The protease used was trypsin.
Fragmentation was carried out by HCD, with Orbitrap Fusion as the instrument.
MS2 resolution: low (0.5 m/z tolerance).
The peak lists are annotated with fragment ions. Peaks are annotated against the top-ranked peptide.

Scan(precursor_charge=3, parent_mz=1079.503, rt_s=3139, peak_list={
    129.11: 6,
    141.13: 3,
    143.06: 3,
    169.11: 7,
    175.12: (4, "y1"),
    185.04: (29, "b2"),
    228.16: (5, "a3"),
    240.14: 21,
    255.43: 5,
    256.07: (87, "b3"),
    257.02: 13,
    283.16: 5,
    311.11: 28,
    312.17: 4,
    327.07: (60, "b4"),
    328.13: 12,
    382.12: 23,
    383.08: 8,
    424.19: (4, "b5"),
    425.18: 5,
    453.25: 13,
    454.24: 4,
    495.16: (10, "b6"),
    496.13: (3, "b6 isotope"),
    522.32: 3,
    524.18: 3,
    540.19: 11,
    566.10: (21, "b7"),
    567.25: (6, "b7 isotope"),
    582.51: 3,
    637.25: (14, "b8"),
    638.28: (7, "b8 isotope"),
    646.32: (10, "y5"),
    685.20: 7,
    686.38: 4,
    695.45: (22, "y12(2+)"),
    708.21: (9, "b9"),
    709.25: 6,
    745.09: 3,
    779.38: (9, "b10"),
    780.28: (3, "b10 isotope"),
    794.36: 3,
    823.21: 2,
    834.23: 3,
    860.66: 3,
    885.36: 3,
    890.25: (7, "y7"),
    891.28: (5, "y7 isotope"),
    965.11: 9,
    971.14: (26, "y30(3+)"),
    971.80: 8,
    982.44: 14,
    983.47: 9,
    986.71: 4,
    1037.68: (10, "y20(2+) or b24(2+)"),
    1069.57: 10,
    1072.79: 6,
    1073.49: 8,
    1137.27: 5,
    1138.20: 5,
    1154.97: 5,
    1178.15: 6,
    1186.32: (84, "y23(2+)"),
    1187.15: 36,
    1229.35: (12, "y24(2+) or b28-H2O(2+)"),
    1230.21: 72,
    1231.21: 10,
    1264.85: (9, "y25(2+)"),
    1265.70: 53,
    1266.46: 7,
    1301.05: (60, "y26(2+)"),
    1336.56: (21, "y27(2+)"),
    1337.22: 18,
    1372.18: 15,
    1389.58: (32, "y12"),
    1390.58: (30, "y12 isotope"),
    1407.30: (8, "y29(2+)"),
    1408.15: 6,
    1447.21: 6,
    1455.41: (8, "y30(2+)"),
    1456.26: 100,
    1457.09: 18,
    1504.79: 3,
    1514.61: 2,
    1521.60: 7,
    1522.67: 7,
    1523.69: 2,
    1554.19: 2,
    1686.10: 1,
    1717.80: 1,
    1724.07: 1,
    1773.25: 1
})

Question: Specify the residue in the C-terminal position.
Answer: R (arginine).

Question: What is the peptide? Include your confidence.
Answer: [Acetyl]-AAAAPAAAAASPEAPAVSGSADPETGDEDSREVR
Match confidence: 0.99

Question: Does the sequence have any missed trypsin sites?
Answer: Missed sites: 1, after R31.

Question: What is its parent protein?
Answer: Ras GTPase-activating protein 2 (Rasa2, Q3U405), residues 2 to 35.

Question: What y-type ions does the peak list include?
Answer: y1, y5, y7, y12, y23, y25, y26, y27, y29 and y30.